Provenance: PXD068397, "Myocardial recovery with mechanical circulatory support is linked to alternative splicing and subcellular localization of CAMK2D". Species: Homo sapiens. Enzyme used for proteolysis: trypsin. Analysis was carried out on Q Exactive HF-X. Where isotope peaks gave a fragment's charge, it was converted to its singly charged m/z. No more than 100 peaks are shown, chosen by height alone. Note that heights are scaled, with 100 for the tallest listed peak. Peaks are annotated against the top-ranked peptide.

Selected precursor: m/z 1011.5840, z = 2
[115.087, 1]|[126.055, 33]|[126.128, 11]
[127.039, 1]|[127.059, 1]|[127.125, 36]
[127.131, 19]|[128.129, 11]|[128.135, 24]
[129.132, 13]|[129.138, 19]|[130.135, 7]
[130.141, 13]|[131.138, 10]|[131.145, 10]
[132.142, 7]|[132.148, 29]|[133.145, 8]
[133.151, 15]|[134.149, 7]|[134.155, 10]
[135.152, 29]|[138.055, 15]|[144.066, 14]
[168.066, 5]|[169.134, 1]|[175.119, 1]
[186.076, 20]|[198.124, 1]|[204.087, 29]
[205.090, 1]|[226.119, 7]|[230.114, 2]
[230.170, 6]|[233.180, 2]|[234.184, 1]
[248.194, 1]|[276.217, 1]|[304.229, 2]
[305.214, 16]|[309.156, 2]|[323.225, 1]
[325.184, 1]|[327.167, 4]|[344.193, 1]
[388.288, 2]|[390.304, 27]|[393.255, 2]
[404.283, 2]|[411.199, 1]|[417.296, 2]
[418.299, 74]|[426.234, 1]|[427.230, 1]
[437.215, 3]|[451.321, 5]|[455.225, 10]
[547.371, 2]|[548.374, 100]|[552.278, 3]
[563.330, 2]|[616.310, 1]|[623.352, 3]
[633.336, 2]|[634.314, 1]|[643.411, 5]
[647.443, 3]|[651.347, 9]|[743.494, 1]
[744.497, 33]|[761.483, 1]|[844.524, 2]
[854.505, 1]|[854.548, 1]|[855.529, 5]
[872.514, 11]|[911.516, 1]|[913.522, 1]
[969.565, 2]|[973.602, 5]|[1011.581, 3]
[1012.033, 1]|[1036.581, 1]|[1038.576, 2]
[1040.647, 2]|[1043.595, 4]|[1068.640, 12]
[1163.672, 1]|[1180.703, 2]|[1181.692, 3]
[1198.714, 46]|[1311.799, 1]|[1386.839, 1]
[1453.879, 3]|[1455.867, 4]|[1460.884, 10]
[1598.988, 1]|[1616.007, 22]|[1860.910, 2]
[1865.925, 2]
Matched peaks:
- 451.321: y1 +K[+304.2071]
- 548.374: y2 +P
- 647.443: y3 +V
- 744.497: y4 +P
- 973.602: y6 +TQ
- 1198.714: y8 +PQ
- 418.299: b1 +[+304.2071]-I
- 643.411: b3 +PQ
- 872.514: b5 +TQ
- 969.565: b6 +P
- 1068.640: b7 +V
- 855.529: y5-NH3
- 1180.703: y8-H2O
- 1181.692: y8-NH3
- 854.505: b5-H2O
- 390.304: a1
- 844.524: a5
- 1040.647: a7
- 138.055: HexNAc fragment oxonium
- 144.066: HexNAc fragment oxonium
- 168.066: HexNAc-2H2O oxonium
- 186.076: HexNAc-H2O oxonium
- 204.087: HexNAc oxonium
- 1616.007: Y0
- 1011.581: parent++
- 198.124: int. PQ-CO
- 226.119: int. PQ
- 230.114: int. QT
- 309.156: int. PQT-H2O
- 327.167: int. PQT
- 426.234: int. TQPV
- 455.225: int. PQTQ
- 552.278: int. PQTQP
- 651.347: int. PQTQPV
- 305.214: tag ion
- 126.128: reporter
- 127.125: reporter
- 127.131: reporter
- 128.129: reporter
- 128.135: reporter
- 129.132: reporter
- 129.138: reporter
- 130.135: reporter
- 130.141: reporter
- 131.138: reporter
- 131.145: reporter
- 132.142: reporter
- 132.148: reporter
- 133.145: reporter
- 133.151: reporter
- 134.149: reporter
- 134.155: reporter
- 135.152: reporter
- 205.090: HexNAc oxonium isotope
Interpretation: [+304.2071]-IPQT[+406.1587]QPVPK[+304.2071]
P(correct): 0.90
Monoisotopic mass: 2021.1542 Da | Error: -0.4 ppm | Matched intensity: 87% | Bond coverage: 6 of 8 | Protein: Target of Nesh-SH3 (ABI3BP, Q7Z7G0) | Location: 545-553 | Species: Homo sapiens | Precursor neutral mass: 2021.153 Da | Stretches of unproven order: P2-Q3, T4-Q5